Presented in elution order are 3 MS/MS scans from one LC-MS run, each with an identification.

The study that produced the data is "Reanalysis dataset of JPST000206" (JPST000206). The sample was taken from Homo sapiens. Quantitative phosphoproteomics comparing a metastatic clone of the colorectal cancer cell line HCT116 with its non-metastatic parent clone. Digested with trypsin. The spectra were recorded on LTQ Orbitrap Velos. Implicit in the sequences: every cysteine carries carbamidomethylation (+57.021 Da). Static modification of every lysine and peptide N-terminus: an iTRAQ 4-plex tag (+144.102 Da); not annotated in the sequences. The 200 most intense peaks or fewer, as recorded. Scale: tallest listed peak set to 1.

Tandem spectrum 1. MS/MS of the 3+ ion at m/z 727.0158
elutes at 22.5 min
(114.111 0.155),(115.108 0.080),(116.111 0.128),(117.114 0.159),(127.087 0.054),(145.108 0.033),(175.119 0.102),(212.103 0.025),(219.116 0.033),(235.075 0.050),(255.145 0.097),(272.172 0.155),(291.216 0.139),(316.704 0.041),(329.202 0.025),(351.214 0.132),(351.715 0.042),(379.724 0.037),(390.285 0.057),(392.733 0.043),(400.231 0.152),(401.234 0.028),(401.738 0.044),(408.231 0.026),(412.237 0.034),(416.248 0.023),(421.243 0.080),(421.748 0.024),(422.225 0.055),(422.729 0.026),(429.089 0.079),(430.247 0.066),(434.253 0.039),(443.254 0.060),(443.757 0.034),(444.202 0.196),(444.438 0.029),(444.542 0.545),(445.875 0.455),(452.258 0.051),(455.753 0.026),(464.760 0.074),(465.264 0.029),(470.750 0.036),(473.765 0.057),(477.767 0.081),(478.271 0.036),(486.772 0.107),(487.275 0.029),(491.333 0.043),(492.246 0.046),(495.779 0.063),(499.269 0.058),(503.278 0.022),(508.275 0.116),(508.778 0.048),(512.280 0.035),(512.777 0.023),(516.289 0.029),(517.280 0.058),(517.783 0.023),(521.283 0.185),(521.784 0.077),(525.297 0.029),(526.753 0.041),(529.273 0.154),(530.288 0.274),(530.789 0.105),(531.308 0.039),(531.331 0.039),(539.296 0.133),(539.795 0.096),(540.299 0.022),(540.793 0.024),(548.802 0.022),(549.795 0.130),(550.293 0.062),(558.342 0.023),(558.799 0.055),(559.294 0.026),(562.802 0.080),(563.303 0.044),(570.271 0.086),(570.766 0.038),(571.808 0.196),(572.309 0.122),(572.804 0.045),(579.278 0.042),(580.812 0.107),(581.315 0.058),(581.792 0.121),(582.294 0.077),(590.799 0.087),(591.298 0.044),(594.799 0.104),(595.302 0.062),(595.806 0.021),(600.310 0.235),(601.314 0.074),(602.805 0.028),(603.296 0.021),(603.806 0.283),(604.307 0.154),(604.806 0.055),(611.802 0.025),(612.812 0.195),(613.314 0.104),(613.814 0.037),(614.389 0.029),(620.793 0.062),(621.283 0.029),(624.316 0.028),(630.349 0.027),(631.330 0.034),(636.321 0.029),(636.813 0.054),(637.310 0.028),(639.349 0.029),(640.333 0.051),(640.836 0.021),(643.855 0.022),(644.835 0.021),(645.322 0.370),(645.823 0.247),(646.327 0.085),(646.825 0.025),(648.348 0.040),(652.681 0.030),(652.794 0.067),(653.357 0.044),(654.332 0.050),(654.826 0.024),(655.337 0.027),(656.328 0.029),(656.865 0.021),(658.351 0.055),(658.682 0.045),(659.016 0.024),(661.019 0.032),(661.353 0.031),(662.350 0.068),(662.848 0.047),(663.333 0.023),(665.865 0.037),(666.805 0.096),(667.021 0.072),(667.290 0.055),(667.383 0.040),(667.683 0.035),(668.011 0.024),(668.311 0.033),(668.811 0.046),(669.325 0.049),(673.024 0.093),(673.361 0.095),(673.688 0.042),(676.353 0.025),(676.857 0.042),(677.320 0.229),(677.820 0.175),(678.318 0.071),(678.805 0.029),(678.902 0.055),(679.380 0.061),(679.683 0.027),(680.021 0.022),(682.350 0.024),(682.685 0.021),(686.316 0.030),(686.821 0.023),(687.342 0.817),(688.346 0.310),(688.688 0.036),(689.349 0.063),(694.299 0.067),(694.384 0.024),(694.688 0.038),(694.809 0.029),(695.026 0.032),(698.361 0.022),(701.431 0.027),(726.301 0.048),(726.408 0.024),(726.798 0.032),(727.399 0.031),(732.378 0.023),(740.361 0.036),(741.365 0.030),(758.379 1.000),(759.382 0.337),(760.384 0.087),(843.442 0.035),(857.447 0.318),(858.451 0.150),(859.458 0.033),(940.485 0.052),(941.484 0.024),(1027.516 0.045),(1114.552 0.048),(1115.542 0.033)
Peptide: NKTS(+79.97)TTSSM(+15.99)VASAEQPR (highly likely, 85%); or NKT(+79.97)STTSSM(+15.99)VASAEQPR (less likely, 5%); or NKTST(+79.97)TSSM(+15.99)VASAEQPR (less likely, 5%)
Ions assigned for the first candidate: 114.11 -> reporter, 115.11 -> reporter, 116.11 -> reporter, 117.11 -> reporter, 145.11 -> intact tag, 175.12 -> y1, 255.15 -> y2-NH3, 272.17 -> y2, 316.70 -> b3(2+), 351.21 -> b4-H3PO4(2+), 351.72 -> b4-H3PO4(2+)+i, 400.23 -> y3, 401.23 -> y3+i, 401.74 -> b5-H3PO4(2+), 452.26 -> b6-H3PO4(2+), 492.25 -> b6-H2O(2+), 495.78 -> b7-H3PO4(2+), 529.27 -> y4, 539.30 -> b8-H3PO4(2+), 539.80 -> b8-H3PO4(2+)+i, 540.30 -> b8-H3PO4(2+)+2i, 540.79 -> b8-H3PO4(2+)+3i, 579.28 -> b8-H2O(2+), 600.31 -> y5, 601.31 -> y5+i, 612.81 -> b9-H3PO4(2+), 613.31 -> b9-H3PO4(2+)+i, 613.81 -> b9-H3PO4(2+)+2i, 614.39 -> b3-H2O, 652.79 -> b9-H2O(2+), 662.35 -> b10-H3PO4(2+), 662.85 -> b10-H3PO4(2+)+i, 669.33 -> y6-H2O, 687.34 -> y6, 688.35 -> y6+i, 689.35 -> y6+2i, 740.36 -> y7-H2O, 741.37 -> y7-H2O+i, 758.38 -> y7, 759.38 -> y7+i, 760.38 -> y7+2i, 857.45 -> y8, 858.45 -> y8+i, 859.46 -> y8+2i, 940.49 -> y9-CH4SO, 941.48 -> y9-CH4SO+i, 1027.52 -> y10-CH4SO, 1114.55 -> y11-CH4SO, 1115.54 -> y11-CH4SO+i

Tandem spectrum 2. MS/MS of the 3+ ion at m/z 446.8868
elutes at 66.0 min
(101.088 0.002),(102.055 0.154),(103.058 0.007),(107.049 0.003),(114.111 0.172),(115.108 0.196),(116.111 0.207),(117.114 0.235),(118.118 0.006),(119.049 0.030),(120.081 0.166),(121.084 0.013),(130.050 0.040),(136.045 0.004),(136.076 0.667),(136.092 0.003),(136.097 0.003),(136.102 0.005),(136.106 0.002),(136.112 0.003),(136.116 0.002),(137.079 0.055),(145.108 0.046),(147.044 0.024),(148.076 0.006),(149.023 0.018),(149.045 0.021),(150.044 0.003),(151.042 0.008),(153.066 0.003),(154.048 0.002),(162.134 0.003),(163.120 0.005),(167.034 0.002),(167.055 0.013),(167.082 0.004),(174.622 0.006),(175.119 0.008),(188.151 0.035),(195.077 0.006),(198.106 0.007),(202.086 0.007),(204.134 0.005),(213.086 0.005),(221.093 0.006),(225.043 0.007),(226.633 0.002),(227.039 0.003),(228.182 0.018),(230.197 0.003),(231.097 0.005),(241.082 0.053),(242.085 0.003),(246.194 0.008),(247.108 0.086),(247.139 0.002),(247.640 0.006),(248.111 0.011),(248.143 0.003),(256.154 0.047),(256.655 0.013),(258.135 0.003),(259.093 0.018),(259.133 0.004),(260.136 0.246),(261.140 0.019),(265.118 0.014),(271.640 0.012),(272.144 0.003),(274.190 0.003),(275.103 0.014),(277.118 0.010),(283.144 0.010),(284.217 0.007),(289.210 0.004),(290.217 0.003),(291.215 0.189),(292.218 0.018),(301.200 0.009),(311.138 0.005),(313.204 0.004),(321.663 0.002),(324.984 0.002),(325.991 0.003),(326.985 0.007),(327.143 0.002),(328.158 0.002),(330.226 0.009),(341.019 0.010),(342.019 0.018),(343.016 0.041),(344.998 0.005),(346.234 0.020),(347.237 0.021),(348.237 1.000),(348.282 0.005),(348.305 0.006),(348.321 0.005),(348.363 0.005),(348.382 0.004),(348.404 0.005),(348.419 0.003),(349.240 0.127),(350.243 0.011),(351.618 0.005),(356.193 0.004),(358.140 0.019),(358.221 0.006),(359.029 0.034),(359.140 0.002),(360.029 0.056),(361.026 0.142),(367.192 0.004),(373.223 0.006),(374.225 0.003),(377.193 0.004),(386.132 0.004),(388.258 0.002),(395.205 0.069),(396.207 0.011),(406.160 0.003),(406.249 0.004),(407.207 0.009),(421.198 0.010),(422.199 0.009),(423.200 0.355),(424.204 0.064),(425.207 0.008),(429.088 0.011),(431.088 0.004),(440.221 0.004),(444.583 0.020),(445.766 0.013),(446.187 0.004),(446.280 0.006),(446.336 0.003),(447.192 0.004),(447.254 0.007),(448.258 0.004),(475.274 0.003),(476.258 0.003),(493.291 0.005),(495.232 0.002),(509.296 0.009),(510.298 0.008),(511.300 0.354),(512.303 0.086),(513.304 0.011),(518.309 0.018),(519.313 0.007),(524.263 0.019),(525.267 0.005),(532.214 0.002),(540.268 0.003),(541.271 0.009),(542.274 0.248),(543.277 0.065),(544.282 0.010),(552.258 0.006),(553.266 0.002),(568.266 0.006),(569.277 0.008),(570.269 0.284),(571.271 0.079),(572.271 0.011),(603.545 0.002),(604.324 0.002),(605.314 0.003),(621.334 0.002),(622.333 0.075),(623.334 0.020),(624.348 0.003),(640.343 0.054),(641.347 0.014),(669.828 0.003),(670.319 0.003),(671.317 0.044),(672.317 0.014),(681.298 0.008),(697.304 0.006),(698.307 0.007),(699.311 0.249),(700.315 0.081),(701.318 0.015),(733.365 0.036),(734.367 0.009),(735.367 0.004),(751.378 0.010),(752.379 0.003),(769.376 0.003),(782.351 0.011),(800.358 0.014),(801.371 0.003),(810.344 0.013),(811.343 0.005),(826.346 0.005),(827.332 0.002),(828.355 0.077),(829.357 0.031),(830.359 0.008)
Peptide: DYFEEYGK (almost certain, 99%)
Ions assigned: 102.06 -> immonium E, 103.06 -> immonium E+i, 114.11 -> reporter, 115.11 -> reporter, 116.11 -> reporter, 117.11 -> reporter, 118.12 -> reporter+i, 120.08 -> immonium F, 121.08 -> immonium F+i, 136.08 -> immonium Y, 145.11 -> intact tag, 174.62 -> y2(2+), 221.09 -> int(YG), 231.10 -> int(EE-CO), 241.08 -> int(EE-H2O), 242.09 -> int(EE-H2O)+i, 247.64 -> y3-NH3(2+), 248.14 -> y3-NH3(2+)+i, 256.15 -> y3(2+), 256.66 -> y3(2+)+i, 259.09 -> int(EE), 260.14 -> b1, 261.14 -> b1+i, 274.19 -> y1-NH3, 277.12 -> int(FE), 283.14 -> int(YF-CO), 291.22 -> y1, 292.22 -> y1+i, 311.14 -> int(YF), 330.23 -> y2-H2O, 348.24 -> y2, 395.21 -> a2, 396.21 -> a2+i, 406.16 -> int(FEE), 423.20 -> b2, 424.20 -> b2+i, 425.21 -> b2+2i, 493.29 -> y3-H2O, 511.30 -> y3, 512.30 -> y3+i, 513.30 -> y3+2i, 540.27 -> y7(2+), 542.27 -> a3, 543.28 -> a3+i, 544.28 -> a3+2i, 552.26 -> b3-H2O, 553.27 -> b3-H2O+i, 570.27 -> b3, 571.27 -> b3+i, 572.27 -> b3+2i, 622.33 -> y4-H2O, 623.33 -> y4-H2O+i, 624.35 -> y4-H2O+2i, 640.34 -> y4, 641.35 -> y4+i, 669.83 -> prec(2+), 670.32 -> prec(2+)+i, 671.32 -> a4, 672.32 -> a4+i, 681.30 -> b4-H2O, 699.31 -> b4, 700.32 -> b4+i, 701.32 -> b4+2i, 751.38 -> y5-H2O, 752.38 -> y5-H2O+i, 800.36 -> a5, 801.37 -> a5+i, 810.34 -> b5-H2O, 811.34 -> b5-H2O+i, 828.36 -> b5, 829.36 -> b5+i, 830.36 -> b5+2i

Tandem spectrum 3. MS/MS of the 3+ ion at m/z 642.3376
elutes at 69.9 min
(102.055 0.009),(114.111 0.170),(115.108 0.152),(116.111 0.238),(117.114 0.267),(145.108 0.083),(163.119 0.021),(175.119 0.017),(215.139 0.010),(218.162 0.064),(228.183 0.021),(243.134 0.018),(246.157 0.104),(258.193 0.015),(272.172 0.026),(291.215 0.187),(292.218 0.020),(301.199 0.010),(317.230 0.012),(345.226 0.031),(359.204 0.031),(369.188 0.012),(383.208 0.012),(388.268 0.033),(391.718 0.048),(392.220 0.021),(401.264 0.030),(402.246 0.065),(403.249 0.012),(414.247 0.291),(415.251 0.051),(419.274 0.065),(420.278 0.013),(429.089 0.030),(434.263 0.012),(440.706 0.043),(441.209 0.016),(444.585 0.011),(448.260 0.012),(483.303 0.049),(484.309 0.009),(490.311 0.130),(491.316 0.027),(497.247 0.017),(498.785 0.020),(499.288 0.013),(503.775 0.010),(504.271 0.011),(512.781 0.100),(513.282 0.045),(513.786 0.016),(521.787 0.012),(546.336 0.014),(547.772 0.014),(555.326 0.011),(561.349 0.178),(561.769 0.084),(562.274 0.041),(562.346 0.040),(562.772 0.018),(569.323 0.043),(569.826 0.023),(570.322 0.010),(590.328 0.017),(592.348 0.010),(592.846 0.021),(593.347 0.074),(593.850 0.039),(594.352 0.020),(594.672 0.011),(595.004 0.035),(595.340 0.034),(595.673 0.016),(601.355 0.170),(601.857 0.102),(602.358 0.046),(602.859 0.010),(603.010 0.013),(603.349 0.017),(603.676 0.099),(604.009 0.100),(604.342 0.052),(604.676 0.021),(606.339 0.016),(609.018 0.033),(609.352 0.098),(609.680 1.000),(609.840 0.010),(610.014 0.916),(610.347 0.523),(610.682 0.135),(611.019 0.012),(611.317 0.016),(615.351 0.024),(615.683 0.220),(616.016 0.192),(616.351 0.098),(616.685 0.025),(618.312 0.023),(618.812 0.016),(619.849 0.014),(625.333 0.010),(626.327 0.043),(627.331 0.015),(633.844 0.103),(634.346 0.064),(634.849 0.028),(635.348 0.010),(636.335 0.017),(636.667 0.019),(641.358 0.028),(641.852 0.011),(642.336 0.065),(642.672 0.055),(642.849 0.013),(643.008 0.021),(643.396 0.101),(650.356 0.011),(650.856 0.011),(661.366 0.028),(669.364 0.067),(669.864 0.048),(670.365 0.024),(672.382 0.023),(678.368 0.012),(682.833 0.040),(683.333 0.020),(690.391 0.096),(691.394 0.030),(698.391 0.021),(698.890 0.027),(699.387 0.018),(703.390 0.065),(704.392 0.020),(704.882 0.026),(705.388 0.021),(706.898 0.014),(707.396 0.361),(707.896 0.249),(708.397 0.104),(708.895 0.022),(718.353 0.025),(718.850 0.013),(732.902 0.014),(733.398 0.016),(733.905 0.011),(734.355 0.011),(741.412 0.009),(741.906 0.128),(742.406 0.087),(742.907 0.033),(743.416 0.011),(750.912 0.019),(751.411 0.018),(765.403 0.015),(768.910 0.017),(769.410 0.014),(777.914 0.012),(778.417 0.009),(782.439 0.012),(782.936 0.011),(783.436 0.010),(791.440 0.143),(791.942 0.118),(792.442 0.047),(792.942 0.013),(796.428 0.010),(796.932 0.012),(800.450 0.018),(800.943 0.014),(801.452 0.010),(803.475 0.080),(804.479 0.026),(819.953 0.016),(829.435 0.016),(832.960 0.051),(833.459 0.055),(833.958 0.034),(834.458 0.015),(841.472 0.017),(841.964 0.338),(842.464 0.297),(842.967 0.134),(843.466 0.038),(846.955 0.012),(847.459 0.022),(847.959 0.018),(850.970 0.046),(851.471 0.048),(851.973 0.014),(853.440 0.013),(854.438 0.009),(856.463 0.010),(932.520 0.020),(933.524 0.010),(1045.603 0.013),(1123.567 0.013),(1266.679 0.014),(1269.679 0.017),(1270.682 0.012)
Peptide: TVS(+79.97)PDRLELEAAQK (almost certain, 99%)
Ions assigned: 102.06 -> immonium E, 114.11 -> reporter, 115.11 -> reporter, 116.11 -> reporter, 117.11 -> reporter, 145.11 -> intact tag, 215.14 -> int(LE-CO), 218.16 -> a1, 243.13 -> int(LE), 246.16 -> b1, 291.22 -> y1, 292.22 -> y1+i, 317.23 -> a2, 345.23 -> b2, 369.19 -> int(PDR), 391.72 -> b6-H3PO4(2+), 392.22 -> b6-H3PO4(2+)+i, 401.26 -> y2-H2O, 402.25 -> y6(2+), 414.25 -> b3-H3PO4, 415.25 -> b3-H3PO4+i, 419.27 -> y2, 420.28 -> y2+i, 440.71 -> b6(2+), 441.21 -> b6(2+)+i, 448.26 -> b7-H3PO4(2+), 490.31 -> y3, 491.32 -> y3+i, 497.25 -> b7(2+), 512.78 -> b8-H3PO4(2+), 513.28 -> b8-H3PO4(2+)+i, 513.79 -> b8-H3PO4(2+)+2i, 561.35 -> y4, 561.77 -> b8(2+), 562.27 -> b8(2+)+i, 562.35 -> y4+i, 562.77 -> b8(2+)+2i, 569.32 -> b9-H3PO4(2+), 569.83 -> b9-H3PO4(2+)+i, 570.32 -> b9-H3PO4(2+)+2i, 592.35 -> y9-H2O(2+), 592.85 -> y9-NH3(2+), 601.36 -> y9(2+), 601.86 -> y9(2+)+i, 602.36 -> y9(2+)+2i, 602.86 -> y9(2+)+3i, 609.68 -> prec-H3PO4(3+), 610.01 -> prec-H3PO4(3+)+i, 610.35 -> prec-H3PO4(3+)+2i, 610.68 -> prec-H3PO4(3+)+3i, 611.32 -> int(PDRLE), 618.31 -> b9(2+), 618.81 -> b9(2+)+i, 626.33 -> b5-H3PO4, 627.33 -> b5-H3PO4+i, 633.84 -> b10-H3PO4(2+), 634.35 -> b10-H3PO4(2+)+i, 634.85 -> b10-H3PO4(2+)+2i, 635.35 -> b10-H3PO4(2+)+3i, 636.34 -> prec-H2O(3+), 636.67 -> prec-H2O(3+)+i, 642.34 -> prec(3+), 642.67 -> prec(3+)+i, 643.01 -> prec(3+)+2i, 650.36 -> y10-NH3(2+), 650.86 -> y10-NH3(2+)+i, 669.36 -> b11-H3PO4(2+), 669.86 -> b11-H3PO4(2+)+i, 670.37 -> b11-H3PO4(2+)+2i, 672.38 -> y5-H2O, 682.83 -> b10(2+), 683.33 -> b10(2+)+i, 690.39 -> y5, 691.39 -> y5+i, 698.39 -> y11-H2O(2+), 698.89 -> y11-H2O(2+)+i, 699.39 -> y11-H2O(2+)+2i, 704.88 -> b12-H3PO4(2+), 705.39 -> b12-H3PO4(2+)+i, 707.40 -> y11(2+), 707.90 -> y11(2+)+i, 708.40 -> y11(2+)+2i, 708.90 -> y11(2+)+3i, 718.35 -> b11(2+), 718.85 -> b11(2+)+i, 741.91 -> y12-H3PO4(2+), 742.41 -> y12-H3PO4(2+)+i, 742.91 -> y12-H3PO4(2+)+2i, 743.42 -> y12-H3PO4(2+)+3i, 768.91 -> b13-H3PO4(2+), 769.41 -> b13-H3PO4(2+)+i, 791.44 -> y13-H3PO4(2+), 791.94 -> y13-H3PO4(2+)+i, 792.44 -> y13-H3PO4(2+)+2i, 792.94 -> y13-H3PO4(2+)+3i, 803.48 -> y6, 804.48 -> y6+i, 932.52 -> y7, 933.52 -> y7+i, 1045.60 -> y8, 1266.68 -> b10-H3PO4